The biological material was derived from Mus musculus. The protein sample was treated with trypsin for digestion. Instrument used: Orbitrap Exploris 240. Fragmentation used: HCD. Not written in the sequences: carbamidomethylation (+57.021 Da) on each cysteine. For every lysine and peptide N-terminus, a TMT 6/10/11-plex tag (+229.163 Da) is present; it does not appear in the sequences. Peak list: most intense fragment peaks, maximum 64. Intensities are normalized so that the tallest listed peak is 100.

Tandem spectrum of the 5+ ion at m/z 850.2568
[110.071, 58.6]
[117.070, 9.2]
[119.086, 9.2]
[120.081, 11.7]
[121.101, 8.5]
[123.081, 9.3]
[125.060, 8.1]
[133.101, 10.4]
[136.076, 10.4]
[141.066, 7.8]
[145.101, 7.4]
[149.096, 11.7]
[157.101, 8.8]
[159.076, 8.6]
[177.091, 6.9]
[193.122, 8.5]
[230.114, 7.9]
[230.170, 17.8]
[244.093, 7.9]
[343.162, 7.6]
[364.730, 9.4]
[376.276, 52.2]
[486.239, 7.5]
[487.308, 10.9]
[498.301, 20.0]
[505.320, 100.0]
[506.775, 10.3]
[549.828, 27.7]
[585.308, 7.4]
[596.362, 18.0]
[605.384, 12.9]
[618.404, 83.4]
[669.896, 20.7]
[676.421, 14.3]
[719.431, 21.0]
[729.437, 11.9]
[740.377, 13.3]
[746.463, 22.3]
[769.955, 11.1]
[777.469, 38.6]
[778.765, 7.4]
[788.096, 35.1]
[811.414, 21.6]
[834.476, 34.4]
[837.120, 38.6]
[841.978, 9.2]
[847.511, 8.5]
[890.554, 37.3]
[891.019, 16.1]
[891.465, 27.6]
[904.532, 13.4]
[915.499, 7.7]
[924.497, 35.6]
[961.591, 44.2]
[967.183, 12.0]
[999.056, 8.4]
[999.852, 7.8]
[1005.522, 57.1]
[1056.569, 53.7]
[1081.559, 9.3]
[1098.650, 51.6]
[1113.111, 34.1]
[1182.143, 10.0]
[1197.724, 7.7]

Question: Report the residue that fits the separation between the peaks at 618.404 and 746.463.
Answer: The observed gap, 128.059, agrees with the residue mass of glutamine (Q), 128.059.

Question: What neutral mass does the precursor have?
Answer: 4246.248 Da = 5 × (m/z − 1.00728).

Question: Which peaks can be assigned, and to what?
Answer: immonium H 110.071; immonium F 120.081; immonium Y 136.076; int. AS-H2O 141.066; int. AS 159.076; int. TQ 230.114; cleaved tag 230.170; int. QD 244.093; int. VQD 343.162; y(4)-H2O^2 364.730; y(1) 376.276; y(2)-H2O 487.308; b(5)^2 498.301; y(2) 505.320; b(7)^2 596.362; y(3) 618.404; b(8)^2 669.896; b(9)^2 719.431; y(4)-NH3 729.437; y(4) 746.463; b(10)^2 769.955; b(17)^3 788.096; b(11)^2 834.476; b(18)^3 837.120; y(5) 847.511; b(12)^2 891.019; y(6) 904.532; b(20)^3 924.497; b(21)^3 967.183; b(14)^2 999.056; b(22)^3 1005.522; b(15)^2 1056.569; b(24)^3 1081.559; b(16)^2 1113.111

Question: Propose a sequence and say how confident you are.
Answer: SASYKPVFVTEITDDLHFYVQDVETGTQLEK (near certain, 99%)

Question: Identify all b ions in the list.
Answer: b5, b7, b8, b9, b10, b11, b12, b14, b15, b16, b17, b18, b20, b21, b22 and b24.